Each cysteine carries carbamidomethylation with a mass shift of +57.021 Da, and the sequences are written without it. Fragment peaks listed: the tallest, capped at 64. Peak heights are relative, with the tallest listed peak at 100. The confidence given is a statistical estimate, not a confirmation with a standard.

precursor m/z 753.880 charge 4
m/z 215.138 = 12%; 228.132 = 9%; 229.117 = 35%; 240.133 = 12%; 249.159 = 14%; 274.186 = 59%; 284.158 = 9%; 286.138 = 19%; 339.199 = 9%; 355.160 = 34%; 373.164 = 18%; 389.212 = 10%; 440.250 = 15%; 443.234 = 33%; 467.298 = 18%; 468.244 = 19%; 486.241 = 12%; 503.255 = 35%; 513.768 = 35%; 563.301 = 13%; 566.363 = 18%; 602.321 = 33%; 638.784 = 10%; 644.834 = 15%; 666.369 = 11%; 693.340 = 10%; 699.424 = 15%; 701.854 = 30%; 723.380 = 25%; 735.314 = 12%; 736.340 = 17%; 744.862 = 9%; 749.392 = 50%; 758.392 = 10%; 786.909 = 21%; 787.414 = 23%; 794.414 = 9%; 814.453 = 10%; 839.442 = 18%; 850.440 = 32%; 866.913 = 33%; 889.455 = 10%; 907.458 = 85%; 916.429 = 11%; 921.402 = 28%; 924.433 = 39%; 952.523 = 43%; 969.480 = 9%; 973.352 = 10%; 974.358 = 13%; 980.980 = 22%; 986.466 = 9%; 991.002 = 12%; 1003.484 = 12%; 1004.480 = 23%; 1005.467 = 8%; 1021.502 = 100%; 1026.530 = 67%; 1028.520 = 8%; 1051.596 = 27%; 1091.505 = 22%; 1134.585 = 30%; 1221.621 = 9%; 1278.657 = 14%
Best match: GEWIKPGAIVIDCGINYVPDDKKPNGR via the M+1 peak
Estimated confidence: highly likely, 90%
Chemical formula: C134H211N37O40S
Monoisotopic mass: 3010.5335 Da
Intensity explained: 49%
Neutral mass: 3011.491 Da (M+1 peak)
Stretches of unproven order: G1-I4, K5-A8, P19-D20, N25-R27
Fragment annotation:
ion	m/z
y18-H2O^2	1021.502
y9	1026.530
p-NH3^4	749.392
b9	952.523
y16^2	924.433
internal-ID	229.117
y9^2	513.768
y15^2	866.913
y4	443.234
y12^2	701.854
b10	1051.596
y14^2 13C	787.414
y17^2	980.980
y14^2	786.909
y12^3	468.244
b8	839.442
y6	699.424
y11^2	644.834
y10^2	563.301
b4	486.241
y13^2	758.392
b24^3	889.455
y12-NH3^2	693.340
y7	814.453
internal-IN	228.132
internal-PGAI	339.199

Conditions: Species of origin: Homo sapiens. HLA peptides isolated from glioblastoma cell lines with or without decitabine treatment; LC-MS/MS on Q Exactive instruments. Recorded for this sample: material: glioblastoma cell line cells. Note that fragmentation was by HCD.